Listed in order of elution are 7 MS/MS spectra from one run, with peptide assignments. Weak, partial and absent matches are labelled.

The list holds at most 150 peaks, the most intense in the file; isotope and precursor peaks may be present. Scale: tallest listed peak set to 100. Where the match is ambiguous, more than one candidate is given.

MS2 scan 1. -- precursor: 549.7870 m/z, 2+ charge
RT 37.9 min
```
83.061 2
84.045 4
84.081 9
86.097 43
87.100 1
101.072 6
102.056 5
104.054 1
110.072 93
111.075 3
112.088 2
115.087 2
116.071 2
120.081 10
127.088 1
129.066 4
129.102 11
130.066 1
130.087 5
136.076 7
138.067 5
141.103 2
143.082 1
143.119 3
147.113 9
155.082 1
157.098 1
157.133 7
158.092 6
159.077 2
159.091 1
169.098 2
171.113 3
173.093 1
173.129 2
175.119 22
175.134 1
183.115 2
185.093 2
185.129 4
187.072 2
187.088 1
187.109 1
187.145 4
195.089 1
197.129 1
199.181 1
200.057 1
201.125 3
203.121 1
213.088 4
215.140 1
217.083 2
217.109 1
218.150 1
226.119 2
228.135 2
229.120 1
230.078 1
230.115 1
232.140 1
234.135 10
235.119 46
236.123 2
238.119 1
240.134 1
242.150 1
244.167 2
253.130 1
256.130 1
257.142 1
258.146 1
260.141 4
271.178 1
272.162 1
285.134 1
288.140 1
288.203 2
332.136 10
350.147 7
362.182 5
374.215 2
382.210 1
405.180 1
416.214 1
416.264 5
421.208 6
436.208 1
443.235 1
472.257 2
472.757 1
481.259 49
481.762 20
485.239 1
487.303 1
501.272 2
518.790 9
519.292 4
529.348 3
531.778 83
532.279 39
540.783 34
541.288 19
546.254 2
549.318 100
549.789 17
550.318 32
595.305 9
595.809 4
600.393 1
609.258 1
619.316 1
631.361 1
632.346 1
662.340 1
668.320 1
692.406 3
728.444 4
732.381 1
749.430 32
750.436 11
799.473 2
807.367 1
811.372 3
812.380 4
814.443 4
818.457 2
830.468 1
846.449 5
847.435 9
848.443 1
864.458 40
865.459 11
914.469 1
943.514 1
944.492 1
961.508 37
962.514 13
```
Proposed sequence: unknown
Observed mass: 1097.559 Da

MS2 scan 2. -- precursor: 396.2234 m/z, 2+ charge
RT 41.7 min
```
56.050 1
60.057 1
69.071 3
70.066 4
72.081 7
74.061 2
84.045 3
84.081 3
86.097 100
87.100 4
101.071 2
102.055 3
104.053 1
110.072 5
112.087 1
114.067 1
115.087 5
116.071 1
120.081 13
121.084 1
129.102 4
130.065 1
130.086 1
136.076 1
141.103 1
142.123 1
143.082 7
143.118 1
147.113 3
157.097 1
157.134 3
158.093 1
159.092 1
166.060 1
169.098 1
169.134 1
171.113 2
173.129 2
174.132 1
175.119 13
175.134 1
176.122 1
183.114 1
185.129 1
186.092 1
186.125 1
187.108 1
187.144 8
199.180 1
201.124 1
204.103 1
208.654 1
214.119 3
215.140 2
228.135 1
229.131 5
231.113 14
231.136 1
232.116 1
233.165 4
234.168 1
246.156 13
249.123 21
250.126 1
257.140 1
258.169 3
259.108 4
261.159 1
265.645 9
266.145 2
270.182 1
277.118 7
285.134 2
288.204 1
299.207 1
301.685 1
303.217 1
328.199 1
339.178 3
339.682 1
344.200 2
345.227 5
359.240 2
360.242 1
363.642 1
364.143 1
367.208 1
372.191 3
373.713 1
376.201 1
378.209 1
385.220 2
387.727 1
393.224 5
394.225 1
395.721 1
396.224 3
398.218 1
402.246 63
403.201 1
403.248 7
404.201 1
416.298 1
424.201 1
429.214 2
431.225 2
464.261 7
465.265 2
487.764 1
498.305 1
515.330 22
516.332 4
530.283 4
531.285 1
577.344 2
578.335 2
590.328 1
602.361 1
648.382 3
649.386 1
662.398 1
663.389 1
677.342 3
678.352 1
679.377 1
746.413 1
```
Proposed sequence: EFVGALR (35%)
Observed mass: 790.432 Da
Peak labels:
175.119	y1
288.204	y2
359.240	y3
515.330	y5
258.169	y5++
662.398	y6
277.118	b2
158.093	y1-NH3
498.305	y5-NH3
259.108	b2-H2O
102.055	a1
249.123	a2
396.224	parent++
129.102	internal-VG-CO
157.097	internal-VG
157.134	internal-AL-CO
185.129	internal-AL
228.135	internal-VGA
72.081	imm V
84.045	imm E-H2O
86.097	imm L/I
112.087	imm R-NH3
120.081	imm F
87.100	imm L/I isotope
121.084	imm F isotope
176.122	y1 isotope
250.126	a2 isotope
516.332	y5 isotope
Apparently also in the isolation window: AAAIAFAR (2+, m/z 395.73): b2 143.082, b3 214.119, y2 246.156, y3 393.224, y4 464.261, y5 577.344, y6 648.382

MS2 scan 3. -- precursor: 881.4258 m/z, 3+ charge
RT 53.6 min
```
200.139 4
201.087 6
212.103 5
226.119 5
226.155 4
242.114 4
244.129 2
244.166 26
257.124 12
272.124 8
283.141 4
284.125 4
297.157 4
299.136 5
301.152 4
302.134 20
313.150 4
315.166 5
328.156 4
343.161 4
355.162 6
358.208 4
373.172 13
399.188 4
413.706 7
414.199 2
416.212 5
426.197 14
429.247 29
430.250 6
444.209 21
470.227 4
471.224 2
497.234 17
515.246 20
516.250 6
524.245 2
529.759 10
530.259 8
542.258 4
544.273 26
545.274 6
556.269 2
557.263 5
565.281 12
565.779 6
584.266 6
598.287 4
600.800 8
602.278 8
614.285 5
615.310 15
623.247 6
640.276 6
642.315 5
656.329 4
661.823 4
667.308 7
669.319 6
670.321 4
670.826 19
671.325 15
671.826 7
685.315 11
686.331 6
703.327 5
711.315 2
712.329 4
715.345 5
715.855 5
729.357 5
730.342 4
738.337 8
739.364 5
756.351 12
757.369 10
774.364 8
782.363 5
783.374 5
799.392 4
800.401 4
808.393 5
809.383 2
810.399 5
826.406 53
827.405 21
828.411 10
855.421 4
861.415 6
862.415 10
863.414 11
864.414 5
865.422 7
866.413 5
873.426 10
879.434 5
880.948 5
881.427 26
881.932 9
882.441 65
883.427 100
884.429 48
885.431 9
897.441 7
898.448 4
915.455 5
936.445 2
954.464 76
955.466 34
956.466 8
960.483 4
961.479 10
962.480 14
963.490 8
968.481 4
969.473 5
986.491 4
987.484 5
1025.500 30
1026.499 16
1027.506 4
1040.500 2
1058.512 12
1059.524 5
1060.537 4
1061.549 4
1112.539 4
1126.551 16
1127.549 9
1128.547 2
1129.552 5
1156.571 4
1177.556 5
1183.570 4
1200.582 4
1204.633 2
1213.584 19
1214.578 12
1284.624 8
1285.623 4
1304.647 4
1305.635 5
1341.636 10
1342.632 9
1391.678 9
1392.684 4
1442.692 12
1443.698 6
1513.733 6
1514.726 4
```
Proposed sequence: unidentified
Observed mass: 2641.256 Da

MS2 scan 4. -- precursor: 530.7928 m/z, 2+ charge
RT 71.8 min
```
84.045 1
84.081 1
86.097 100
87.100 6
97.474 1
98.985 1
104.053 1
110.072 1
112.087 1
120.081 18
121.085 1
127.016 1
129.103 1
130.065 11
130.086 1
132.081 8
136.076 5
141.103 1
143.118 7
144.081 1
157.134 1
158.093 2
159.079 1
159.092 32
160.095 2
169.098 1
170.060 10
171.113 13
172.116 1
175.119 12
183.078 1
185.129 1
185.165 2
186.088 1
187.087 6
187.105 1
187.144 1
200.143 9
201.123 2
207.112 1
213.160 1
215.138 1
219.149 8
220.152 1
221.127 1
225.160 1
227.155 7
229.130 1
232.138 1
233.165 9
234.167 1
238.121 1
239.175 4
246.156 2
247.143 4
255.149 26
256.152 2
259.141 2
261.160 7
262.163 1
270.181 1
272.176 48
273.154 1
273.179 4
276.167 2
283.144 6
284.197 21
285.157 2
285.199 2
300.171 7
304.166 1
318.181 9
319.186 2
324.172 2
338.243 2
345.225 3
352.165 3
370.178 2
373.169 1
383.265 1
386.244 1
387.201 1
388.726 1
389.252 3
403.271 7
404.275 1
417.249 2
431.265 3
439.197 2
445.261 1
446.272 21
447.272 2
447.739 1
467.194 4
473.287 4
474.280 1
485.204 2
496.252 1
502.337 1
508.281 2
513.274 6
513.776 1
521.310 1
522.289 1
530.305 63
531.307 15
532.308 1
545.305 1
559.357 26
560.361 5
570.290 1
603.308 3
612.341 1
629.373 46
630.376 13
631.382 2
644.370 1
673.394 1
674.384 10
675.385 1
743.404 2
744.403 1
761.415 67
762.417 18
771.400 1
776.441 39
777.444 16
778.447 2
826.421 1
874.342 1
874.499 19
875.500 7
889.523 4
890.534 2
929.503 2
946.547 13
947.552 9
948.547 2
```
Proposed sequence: WLSEIGLSR (75%)
Observed mass: 1059.571 Da
Peak labels:
175.119	y1
674.384	y6
761.415	y7
874.499	y8
300.171	b2
387.201	b3
158.093	y1-NH3
743.404	y7-H2O
272.176	a2
143.118	internal-IG-CO
171.113	internal-IG
201.123	internal-LS
284.197	internal-IGL
84.045	imm E-H2O
86.097	imm L/I
112.087	imm R-NH3
159.092	imm W
87.100	imm L/I isotope
160.095	imm W isotope
172.116	internal-IG isotope
273.179	a2 isotope
285.199	internal-IGL isotope
675.385	y6 isotope
744.403	y7-H2O isotope
762.417	y7 isotope
875.500	y8 isotope

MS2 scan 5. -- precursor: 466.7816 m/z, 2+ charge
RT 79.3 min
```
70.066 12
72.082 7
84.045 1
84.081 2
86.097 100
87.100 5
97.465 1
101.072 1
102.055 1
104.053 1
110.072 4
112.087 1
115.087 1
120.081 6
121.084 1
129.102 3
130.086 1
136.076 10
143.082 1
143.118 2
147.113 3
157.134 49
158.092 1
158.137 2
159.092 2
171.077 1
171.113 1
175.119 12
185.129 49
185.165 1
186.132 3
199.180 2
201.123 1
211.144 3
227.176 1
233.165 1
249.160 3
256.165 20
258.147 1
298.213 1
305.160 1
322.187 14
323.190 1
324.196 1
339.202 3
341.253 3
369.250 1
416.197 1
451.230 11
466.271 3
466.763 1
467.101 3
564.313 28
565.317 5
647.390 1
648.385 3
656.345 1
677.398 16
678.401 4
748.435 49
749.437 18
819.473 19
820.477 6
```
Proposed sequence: IAAIM[Oxidation]AAKK (55%)
Observed mass: 931.549 Da
Peak labels:
147.113	y1
564.313	y5
677.398	y6
339.202	y6++
748.435	y7
819.473	y8
185.129	b2
256.165	b3
369.250	b4
129.102	y1-H2O
130.086	y1-NH3
157.134	a2
341.253	a4
115.087	internal-AA-CO
143.082	internal-AA
84.081	imm K-NH3
86.097	imm L/I
104.053	imm M
87.100	imm L/I isotope
158.137	a2 isotope
186.132	b2 isotope
565.317	y5 isotope
678.401	y6 isotope
749.437	y7 isotope
820.477	y8 isotope

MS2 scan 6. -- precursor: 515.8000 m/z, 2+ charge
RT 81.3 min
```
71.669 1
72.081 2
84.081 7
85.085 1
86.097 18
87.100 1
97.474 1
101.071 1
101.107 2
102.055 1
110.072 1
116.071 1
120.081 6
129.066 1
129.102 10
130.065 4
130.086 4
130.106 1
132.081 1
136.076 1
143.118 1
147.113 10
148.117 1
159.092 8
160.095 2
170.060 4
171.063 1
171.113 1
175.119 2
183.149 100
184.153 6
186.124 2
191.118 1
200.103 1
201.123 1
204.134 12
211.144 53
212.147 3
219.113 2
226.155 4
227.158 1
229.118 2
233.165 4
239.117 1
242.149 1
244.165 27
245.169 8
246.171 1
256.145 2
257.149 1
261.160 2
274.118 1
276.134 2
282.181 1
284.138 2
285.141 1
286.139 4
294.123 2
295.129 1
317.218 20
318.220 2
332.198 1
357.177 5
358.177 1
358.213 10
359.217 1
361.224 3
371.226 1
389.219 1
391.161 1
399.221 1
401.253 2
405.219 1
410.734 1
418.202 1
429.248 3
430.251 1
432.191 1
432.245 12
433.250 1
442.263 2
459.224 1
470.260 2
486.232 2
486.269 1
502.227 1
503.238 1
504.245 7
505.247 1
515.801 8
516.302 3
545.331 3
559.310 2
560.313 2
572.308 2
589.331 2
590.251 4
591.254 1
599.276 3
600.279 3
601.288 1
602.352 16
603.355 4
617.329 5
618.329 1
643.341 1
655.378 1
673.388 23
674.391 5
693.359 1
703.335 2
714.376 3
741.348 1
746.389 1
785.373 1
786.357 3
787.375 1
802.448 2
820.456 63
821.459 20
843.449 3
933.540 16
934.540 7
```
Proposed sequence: unassigned
Observed mass: 1029.585 Da

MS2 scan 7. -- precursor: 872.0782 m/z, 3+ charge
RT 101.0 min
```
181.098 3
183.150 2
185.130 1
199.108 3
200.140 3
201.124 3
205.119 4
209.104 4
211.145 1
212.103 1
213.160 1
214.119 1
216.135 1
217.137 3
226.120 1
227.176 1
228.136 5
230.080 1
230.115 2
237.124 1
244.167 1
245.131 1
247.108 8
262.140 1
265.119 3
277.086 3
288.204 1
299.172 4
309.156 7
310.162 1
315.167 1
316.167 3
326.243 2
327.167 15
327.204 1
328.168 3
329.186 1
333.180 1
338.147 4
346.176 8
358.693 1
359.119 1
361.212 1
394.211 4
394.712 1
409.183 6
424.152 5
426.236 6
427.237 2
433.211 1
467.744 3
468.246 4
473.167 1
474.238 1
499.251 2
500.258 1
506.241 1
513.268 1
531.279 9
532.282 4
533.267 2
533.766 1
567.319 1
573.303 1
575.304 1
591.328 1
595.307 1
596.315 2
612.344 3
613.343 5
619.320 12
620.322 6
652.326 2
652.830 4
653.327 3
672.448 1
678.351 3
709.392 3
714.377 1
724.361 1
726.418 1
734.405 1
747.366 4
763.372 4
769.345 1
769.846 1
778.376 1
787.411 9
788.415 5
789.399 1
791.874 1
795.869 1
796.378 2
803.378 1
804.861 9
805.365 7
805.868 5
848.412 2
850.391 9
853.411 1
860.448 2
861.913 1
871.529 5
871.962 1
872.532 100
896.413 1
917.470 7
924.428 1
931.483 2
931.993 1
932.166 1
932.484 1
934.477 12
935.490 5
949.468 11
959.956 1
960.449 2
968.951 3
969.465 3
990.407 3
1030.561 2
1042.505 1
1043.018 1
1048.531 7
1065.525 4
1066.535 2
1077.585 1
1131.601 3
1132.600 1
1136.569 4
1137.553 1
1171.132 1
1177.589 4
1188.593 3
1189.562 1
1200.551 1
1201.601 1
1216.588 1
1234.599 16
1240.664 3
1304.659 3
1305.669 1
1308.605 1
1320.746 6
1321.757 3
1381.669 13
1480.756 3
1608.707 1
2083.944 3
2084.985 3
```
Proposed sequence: none found
Observed mass: 2613.213 Da
Some peaks fit a peptide that may have been co-isolated: YTVFGEVVSGMDVVDK (2+, m/z 872.92): y2 262.140, b2 265.119, y5 575.304, y8 850.391, y9 949.468, y10 1048.531, y12 1234.599, y13 1381.669

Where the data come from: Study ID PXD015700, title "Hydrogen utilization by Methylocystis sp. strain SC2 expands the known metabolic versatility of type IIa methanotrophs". The specimen is from Methylocystis hydrogenophila. The sample: strain: SC2; material: cells. Proteins were digested with trypsin. The instrument in this experiment was Q Exactive.